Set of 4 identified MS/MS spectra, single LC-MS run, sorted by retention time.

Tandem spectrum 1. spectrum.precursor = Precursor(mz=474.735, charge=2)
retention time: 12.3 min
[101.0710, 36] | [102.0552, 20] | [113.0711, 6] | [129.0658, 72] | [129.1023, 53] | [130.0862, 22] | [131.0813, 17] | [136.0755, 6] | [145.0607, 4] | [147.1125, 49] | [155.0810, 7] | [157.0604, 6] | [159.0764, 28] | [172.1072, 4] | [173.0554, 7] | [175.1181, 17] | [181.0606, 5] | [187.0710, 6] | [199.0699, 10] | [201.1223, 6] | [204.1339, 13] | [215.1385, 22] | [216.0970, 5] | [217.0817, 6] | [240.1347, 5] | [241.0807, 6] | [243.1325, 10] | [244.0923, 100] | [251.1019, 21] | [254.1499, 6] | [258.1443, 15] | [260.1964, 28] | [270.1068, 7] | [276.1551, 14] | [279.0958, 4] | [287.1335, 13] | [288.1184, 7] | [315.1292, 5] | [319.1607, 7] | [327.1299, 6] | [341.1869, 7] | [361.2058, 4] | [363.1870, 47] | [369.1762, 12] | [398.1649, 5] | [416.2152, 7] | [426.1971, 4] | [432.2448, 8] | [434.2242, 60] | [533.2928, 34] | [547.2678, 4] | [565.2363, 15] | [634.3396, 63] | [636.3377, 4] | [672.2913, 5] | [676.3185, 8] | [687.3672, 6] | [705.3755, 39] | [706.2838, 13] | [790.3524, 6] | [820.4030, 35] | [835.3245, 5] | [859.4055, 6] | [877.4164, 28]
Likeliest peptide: AGDATVASEK
Probability correct: 99%
Modifications: none
Bond coverage: 9 of 9
Measured neutral mass: 947.455 Da
Peak labels:
[101.0710, 36] a2 | [102.0552, 20] imm(E) | [113.0711, 6] ? | [129.0658, 72] b2 | [129.1023, 53] y1-H2O | [130.0862, 22] y1-NH3 | [131.0813, 17] int AS-CO | [136.0755, 6] ? | [145.0607, 4] int GD-CO | [147.1125, 49] y1 | [155.0810, 7] ? | [157.0604, 6] ? | [159.0764, 28] int AS | [172.1072, 4] ? | [173.0554, 7] int GD | [175.1181, 17] ? | [181.0606, 5] ? | [187.0710, 6] int DA | [199.0699, 10] int SE-H2O | [201.1223, 6] int TV | [204.1339, 13] ? | [215.1385, 22] ? | [216.0970, 5] a3 | [217.0817, 6] int SE | [240.1347, 5] ? | [241.0807, 6] ? | [243.1325, 10] ? | [244.0923, 100] b3 | [251.1019, 21] ? | [254.1499, 6] ? | [258.1443, 15] y2-H2O | [260.1964, 28] ? | [270.1068, 7] int DAT-H2O | [276.1551, 14] y2 | [279.0958, 4] ? | [287.1335, 13] a4 | [288.1184, 7] int DAT | [315.1292, 5] b4 | [319.1607, 7] ? | [327.1299, 6] ? | [341.1869, 7] ? | [361.2058, 4] ? | [363.1870, 47] y3 | [369.1762, 12] ? | [398.1649, 5] b5-H2O | [416.2152, 7] y4-H2O | [426.1971, 4] ? | [432.2448, 8] ? | [434.2242, 60] y4 | [533.2928, 34] y5 | [547.2678, 4] ? | [565.2363, 15] ? | [634.3396, 63] y6 | [636.3377, 4] ? | [672.2913, 5] ? | [676.3185, 8] ? | [687.3672, 6] y7-H2O | [705.3755, 39] y7 | [706.2838, 13] ? | [790.3524, 6] ? | [820.4030, 35] y8 | [835.3245, 5] ? | [859.4055, 6] ? | [877.4164, 28] y9

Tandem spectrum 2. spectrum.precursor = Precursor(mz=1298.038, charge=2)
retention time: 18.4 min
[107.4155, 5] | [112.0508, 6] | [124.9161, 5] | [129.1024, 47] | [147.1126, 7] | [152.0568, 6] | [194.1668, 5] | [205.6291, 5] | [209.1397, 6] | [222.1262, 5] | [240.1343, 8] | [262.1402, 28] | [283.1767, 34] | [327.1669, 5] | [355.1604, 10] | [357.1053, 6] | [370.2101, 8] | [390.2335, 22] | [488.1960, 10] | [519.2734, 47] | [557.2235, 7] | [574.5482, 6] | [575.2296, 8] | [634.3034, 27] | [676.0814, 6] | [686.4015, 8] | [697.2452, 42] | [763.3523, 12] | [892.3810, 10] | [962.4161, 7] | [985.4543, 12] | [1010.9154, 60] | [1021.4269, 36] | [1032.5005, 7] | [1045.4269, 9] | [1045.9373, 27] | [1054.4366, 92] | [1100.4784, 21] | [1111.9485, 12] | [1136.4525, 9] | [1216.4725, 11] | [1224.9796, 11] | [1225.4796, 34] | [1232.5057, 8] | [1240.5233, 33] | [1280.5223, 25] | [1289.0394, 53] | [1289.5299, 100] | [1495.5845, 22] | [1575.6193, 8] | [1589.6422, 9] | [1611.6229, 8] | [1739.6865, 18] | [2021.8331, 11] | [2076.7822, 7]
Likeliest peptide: N[Deamidated]GSLDSPGKQDTEEDEEEDEKDK
Probability correct: 99%
Modifications: deamidation on N1
Bond coverage: 15 of 22
Measured neutral mass: 2594.061 Da
Peak labels:
[107.4155, 5] ? | [112.0508, 6] ? | [124.9161, 5] ? | [129.1024, 47] y1-H2O | [147.1126, 7] y1 | [152.0568, 6] ? | [194.1668, 5] ? | [205.6291, 5] ? | [209.1397, 6] ? | [222.1262, 5] ? | [240.1343, 8] ? | [262.1402, 28] y2 | [283.1767, 34] int PGK | [327.1669, 5] ? | [355.1604, 10] b4-H2O | [357.1053, 6] ? | [370.2101, 8] ? | [390.2335, 22] y3 | [488.1960, 10] b5 | [519.2734, 47] y4 | [557.2235, 7] b6-H2O | [574.5482, 6] ? | [575.2296, 8] b6 | [634.3034, 27] y5 | [676.0814, 6] ? | [686.4015, 8] ? | [697.2452, 42] ? | [763.3523, 12] y6 | [892.3810, 10] y7 | [962.4161, 7] ? | [985.4543, 12] b10 | [1010.9154, 60] y17 2+ | [1021.4269, 36] y8 | [1032.5005, 7] ? | [1045.4269, 9] y18-H2O 2+ | [1045.9373, 27] y18-NH3 2+ | [1054.4366, 92] y18 2+ | [1100.4784, 21] b11 | [1111.9485, 12] y19 2+ | [1136.4525, 9] y9 | [1216.4725, 11] b22-NH3 2+ | [1224.9796, 11] b22 2+ | [1225.4796, 34] ? | [1232.5057, 8] ? | [1240.5233, 33] y22 2+ | [1280.5223, 25] ? | [1289.0394, 53] precursor-H2O 2+ | [1289.5299, 100] precursor-NH3 2+ | [1495.5845, 22] y12 | [1575.6193, 8] ? | [1589.6422, 9] ? | [1611.6229, 8] ? | [1739.6865, 18] ? | [2021.8331, 11] ? | [2076.7822, 7] b19

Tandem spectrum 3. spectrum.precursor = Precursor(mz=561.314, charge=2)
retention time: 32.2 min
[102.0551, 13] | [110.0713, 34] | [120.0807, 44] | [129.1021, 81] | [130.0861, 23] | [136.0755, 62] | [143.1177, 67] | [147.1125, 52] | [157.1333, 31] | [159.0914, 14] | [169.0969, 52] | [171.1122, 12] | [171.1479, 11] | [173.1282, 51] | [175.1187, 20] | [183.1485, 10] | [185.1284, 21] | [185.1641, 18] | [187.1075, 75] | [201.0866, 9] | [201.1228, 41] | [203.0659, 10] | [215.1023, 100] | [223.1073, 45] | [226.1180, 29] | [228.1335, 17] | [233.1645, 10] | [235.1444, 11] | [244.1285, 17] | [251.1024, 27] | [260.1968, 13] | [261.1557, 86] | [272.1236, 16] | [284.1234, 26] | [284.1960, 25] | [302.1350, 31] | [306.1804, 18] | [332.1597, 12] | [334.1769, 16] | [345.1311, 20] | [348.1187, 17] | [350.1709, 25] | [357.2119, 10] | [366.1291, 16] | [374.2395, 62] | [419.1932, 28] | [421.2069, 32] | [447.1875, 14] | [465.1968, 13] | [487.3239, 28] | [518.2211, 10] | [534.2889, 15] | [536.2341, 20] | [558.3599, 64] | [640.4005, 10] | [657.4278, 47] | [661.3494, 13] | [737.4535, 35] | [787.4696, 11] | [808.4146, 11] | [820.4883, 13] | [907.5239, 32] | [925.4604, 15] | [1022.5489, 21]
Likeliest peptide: VDSYVAIINK
Probability correct: 99%
Modifications: none
Bond coverage: 9 of 9
Measured neutral mass: 1120.613 Da
Peak labels:
[102.0551, 13] ? | [110.0713, 34] ? | [120.0807, 44] ? | [129.1021, 81] y1-H2O | [130.0861, 23] y1-NH3 | [136.0755, 62] imm(Y) | [143.1177, 67] int VA-CO | [147.1125, 52] y1 | [157.1333, 31] int AI-CO | [159.0914, 14] ? | [169.0969, 52] ? | [171.1122, 12] int VA | [171.1479, 11] ? | [173.1282, 51] ? | [175.1187, 20] ? | [183.1485, 10] ? | [185.1284, 21] int AI | [185.1641, 18] ? | [187.1075, 75] a2 | [201.0866, 9] ? | [201.1228, 41] ? | [203.0659, 10] int DS | [215.1023, 100] b2 | [223.1073, 45] int SY-CO | [226.1180, 29] ? | [228.1335, 17] int IN | [233.1645, 10] ? | [235.1444, 11] ? | [244.1285, 17] y2-NH3 | [251.1024, 27] int SY | [260.1968, 13] ? | [261.1557, 86] y2 | [272.1236, 16] ? | [284.1234, 26] b3-H2O | [284.1960, 25] int VAI | [302.1350, 31] b3 | [306.1804, 18] ? | [332.1597, 12] int SYV-H2O | [334.1769, 16] int YVA | [345.1311, 20] ? | [348.1187, 17] int DSY-H2O | [350.1709, 25] int SYV | [357.2119, 10] y3-NH3 | [366.1291, 16] int DSY | [374.2395, 62] y3 | [419.1932, 28] ? | [421.2069, 32] int SYVA | [447.1875, 14] b4-H2O | [465.1968, 13] b4 | [487.3239, 28] y4 | [518.2211, 10] ? | [534.2889, 15] ? | [536.2341, 20] ? | [558.3599, 64] y5 | [640.4005, 10] y6-NH3 | [657.4278, 47] y6 | [661.3494, 13] ? | [737.4535, 35] ? | [787.4696, 11] ? | [808.4146, 11] ? | [820.4883, 13] y7 | [907.5239, 32] y8 | [925.4604, 15] ? | [1022.5489, 21] y9

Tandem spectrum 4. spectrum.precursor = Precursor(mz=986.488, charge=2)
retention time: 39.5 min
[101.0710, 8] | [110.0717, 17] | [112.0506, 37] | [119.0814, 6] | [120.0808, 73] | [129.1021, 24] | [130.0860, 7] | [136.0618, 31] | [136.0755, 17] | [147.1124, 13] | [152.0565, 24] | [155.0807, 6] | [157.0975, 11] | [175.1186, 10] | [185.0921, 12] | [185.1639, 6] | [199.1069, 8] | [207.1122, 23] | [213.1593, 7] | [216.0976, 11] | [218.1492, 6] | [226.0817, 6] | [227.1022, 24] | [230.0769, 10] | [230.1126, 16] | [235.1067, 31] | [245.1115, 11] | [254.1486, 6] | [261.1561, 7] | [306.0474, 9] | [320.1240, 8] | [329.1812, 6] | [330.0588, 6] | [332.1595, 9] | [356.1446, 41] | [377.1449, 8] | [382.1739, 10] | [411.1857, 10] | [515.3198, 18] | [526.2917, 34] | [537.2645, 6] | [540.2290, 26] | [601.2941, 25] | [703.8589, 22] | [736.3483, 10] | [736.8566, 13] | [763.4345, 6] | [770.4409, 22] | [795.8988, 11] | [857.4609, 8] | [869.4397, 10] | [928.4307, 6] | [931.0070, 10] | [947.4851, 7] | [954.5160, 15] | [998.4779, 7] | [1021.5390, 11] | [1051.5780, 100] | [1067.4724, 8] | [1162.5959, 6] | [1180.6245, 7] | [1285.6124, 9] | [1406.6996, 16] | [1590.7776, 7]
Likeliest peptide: SFFPSPEEPPSPSAPSIAK
Probability correct: 99%
Modifications: none
Bond coverage: 11 of 18
Measured neutral mass: 1970.961 Da
Peak labels:
[101.0710, 8] ? | [110.0717, 17] ? | [112.0506, 37] ? | [119.0814, 6] ? | [120.0808, 73] imm(F) | [129.1021, 24] y1-H2O | [130.0860, 7] y1-NH3 | [136.0618, 31] ? | [136.0755, 17] ? | [147.1124, 13] y1 | [152.0565, 24] ? | [155.0807, 6] ? | [157.0975, 11] int PS-CO | [175.1186, 10] ? | [185.0921, 12] int PS | [185.1639, 6] ? | [199.1069, 8] int PE-CO | [207.1122, 23] a2 | [213.1593, 7] ? | [216.0976, 11] ? | [218.1492, 6] y2 | [226.0817, 6] ? | [227.1022, 24] int PE | [230.0769, 10] ? | [230.1126, 16] ? | [235.1067, 31] b2 | [245.1115, 11] ? | [254.1486, 6] ? | [261.1561, 7] ? | [306.0474, 9] ? | [320.1240, 8] ? | [329.1812, 6] ? | [330.0588, 6] ? | [332.1595, 9] int FPS | [356.1446, 41] int PEE | [377.1449, 8] ? | [382.1739, 10] b3 | [411.1857, 10] int PSPE | [515.3198, 18] y5 | [526.2917, 34] y11 2+ | [537.2645, 6] int PPSPSA | [540.2290, 26] int PSPEE | [601.2941, 25] ? | [703.8589, 22] y14 2+ | [736.3483, 10] ? | [736.8566, 13] ? | [763.4345, 6] ? | [770.4409, 22] y8 | [795.8988, 11] y16 2+ | [857.4609, 8] y9 | [869.4397, 10] y17 2+ | [928.4307, 6] ? | [931.0070, 10] ? | [947.4851, 7] ? | [954.5160, 15] y10 | [998.4779, 7] ? | [1021.5390, 11] ? | [1051.5780, 100] y11 | [1067.4724, 8] ? | [1162.5959, 6] y12-H2O | [1180.6245, 7] y12 | [1285.6124, 9] ? | [1406.6996, 16] y14 | [1590.7776, 7] y16

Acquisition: The sample material stems from Homo sapiens. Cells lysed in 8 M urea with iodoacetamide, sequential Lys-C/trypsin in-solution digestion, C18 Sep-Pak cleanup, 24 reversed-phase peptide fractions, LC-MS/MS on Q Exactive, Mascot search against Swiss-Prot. The sample: run type: fraction series; strain: HCCLM3; material: cells; health: hepatocellular carcinoma; method: Q Exactive, data-dependent LC-MS/MS. The method of fragmentation was HCD.